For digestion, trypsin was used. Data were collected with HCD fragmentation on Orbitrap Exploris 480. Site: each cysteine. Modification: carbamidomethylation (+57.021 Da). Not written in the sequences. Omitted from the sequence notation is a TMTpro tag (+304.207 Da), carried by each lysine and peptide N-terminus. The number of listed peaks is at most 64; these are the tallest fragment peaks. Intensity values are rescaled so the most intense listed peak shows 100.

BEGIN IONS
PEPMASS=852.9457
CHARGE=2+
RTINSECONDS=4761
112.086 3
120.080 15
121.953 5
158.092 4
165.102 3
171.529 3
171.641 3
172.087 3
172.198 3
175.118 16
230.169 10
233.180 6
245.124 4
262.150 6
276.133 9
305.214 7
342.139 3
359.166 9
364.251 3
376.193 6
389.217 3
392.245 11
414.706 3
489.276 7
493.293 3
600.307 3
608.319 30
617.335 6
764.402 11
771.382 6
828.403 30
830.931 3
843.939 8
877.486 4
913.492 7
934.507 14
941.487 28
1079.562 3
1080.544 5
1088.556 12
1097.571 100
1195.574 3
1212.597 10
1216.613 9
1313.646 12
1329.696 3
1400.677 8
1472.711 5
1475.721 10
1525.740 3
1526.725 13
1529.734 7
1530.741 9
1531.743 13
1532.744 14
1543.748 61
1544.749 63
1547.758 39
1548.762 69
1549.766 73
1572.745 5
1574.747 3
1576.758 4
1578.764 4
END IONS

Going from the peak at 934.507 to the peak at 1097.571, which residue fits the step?
A difference of 163.064 is observed; it matches tyrosine (Y), residue mass 163.063.

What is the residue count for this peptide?
It has 12 residues.

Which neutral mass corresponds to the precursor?
By the relation M = (m/z − 1.00728) × 2, M is 1703.877 Da.

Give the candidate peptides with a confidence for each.
1. STDYGIFQINSR: 99%

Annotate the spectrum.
{"y_1": 175.118, "y_2": 262.150, "y_3": 376.193, "y_4": 489.276, "y_5": 617.335, "y_6": 764.402, "y_7": 877.486, "y_8": 934.507, "y_9": 1097.571, "y_10": 1212.597, "y_11": 1313.646, "b_1": 392.245, "b_2": 493.293, "b_3": 608.319, "b_4": 771.382, "b_5": 828.403, "b_6": 941.487, "b_7": 1088.556, "b_8": 1216.613, "b_9": 1329.696, "y_1-NH3": 158.092, "y_2-NH3": 245.124, "y_3-NH3": 359.166, "y_5-NH3": 600.307, "y_9-H2O": 1079.562, "y_9-NH3": 1080.544, "y_10-NH3": 1195.574, "a_1": 364.251, "a_6": 913.492, "precursor-H2O 2+": 843.939, "internal FQ": 276.133, "internal IFQ": 389.217, "immonium R-NH3": 112.086, "immonium F": 120.080, "cleaved tag": 305.214}

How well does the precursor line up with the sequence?
The expected m/z is 852.9474, making the error -2.0 ppm.

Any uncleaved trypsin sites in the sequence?
Missed sites: 0.

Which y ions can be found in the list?
y1, y2, y3, y4, y5, y6, y7, y8, y9, y10 and y11.

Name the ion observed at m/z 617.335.
m/z 617.335: y_5, the last 5 residues (QINSR), charge 1+.